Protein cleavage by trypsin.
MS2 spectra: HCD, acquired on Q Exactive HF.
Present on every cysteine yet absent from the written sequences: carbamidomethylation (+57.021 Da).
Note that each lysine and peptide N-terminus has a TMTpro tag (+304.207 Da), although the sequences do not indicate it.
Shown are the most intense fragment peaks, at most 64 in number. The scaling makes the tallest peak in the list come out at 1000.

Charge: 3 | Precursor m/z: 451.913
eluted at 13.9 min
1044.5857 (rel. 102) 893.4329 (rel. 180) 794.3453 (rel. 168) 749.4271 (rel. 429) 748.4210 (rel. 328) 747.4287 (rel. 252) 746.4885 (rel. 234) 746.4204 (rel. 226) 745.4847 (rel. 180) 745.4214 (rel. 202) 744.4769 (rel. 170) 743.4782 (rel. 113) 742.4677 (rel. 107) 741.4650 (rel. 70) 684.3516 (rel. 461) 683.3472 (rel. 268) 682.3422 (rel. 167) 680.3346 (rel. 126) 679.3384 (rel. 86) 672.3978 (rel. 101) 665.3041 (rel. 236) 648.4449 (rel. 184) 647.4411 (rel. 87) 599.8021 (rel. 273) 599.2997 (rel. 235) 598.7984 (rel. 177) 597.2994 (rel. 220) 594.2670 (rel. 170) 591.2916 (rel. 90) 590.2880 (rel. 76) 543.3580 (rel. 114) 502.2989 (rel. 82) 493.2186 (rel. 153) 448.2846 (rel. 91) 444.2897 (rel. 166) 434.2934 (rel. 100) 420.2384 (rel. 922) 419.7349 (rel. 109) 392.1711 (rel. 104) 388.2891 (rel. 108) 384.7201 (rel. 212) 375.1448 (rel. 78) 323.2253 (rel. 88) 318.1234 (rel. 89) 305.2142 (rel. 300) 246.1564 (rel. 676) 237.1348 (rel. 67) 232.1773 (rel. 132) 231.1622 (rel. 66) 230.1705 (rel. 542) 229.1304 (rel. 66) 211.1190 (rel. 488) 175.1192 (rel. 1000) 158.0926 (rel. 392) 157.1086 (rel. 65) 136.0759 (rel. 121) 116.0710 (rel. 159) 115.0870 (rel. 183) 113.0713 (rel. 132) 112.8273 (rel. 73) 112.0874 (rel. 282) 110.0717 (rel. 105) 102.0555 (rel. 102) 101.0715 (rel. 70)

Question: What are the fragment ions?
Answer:
y1+ +R	175.1192
y3+ +GC	392.1711
y4+ +T	493.2186
y5+ +T	594.2670
y6+ +A	665.3041
y7+ +E	794.3453
b1++ +R	231.1622
y1-H2O+	157.1086
y1-NH3+	158.0926
y2-NH3+	318.1234
y3-NH3+	375.1448
b2-NH3+	543.3580
b3-NH3+	672.3978
imm(E)	102.0555
imm(R-NH3)	112.0874
intact tag	305.2142

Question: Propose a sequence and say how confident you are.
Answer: RVEATTGCR, probability 0.99

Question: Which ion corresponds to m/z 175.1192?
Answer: m/z 175.1192, ion y1+, the last residue (R), charge 1+.

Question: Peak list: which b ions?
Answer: b1.

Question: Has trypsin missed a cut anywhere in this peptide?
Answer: Yes; the enzyme missed 1, after R1.